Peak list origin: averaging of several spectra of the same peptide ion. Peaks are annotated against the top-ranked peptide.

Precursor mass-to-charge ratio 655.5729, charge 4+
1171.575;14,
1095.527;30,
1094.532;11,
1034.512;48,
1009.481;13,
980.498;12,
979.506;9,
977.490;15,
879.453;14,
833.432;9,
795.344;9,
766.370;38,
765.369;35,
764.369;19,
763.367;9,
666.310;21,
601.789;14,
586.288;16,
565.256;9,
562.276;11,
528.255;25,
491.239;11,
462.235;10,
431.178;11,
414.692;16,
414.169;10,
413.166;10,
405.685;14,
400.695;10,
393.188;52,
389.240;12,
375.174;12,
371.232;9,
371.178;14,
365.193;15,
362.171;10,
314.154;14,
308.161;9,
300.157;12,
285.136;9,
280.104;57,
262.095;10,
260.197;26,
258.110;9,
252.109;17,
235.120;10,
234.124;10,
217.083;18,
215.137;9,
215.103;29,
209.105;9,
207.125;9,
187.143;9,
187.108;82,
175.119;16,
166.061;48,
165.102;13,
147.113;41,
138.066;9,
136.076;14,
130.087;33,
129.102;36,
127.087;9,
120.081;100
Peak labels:
  120.081 imm F
  129.102 y(1)-H2O
  130.087 y(1)-NH3
  138.066 a(1)
  147.113 y(1)
  166.061 b(1)
  207.125 int PH-CO
  235.120 int PH
  252.109 a(2)
  258.110 int QE
  260.197 y(2)
  262.095 b(2)-H2O
  280.104 b(2)
  285.136 int FH
  314.154 b(5)++
  362.171 b(6)-H2O++
  365.193 a(3)
  371.178 b(6)++
  371.232 y(3)-H2O
  375.174 b(3)-H2O
  389.240 y(3)
  393.188 b(3)
  405.685 b(7)-H2O++
  414.692 b(7)++
  462.235 int SLNF
  528.255 b(9)++
  586.288 y(12)++
  601.789 b(10)++
  833.432 y(8)
  977.490 y(10)
  1034.512 y(11)
  1171.575 y(12)
Call: [+27.9949]-HNLPHNSLNFVFHGGSGSTAQEIK
Conf.: 99%
Could also be: -
Formula: C115H171N35O36
Monoisotopic mass: 2618.2626 Da
Share of listed intensity explained: 58%
Cleavages seen: 15 of 23
Species: Escherichia coli
Residues whose order the peaks leave open: P4-H5, L8-N9, V11-F12, G15-S16, G17-Q21

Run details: The sample under study is from Escherichia coli. How were the ions fragmented? By HCD.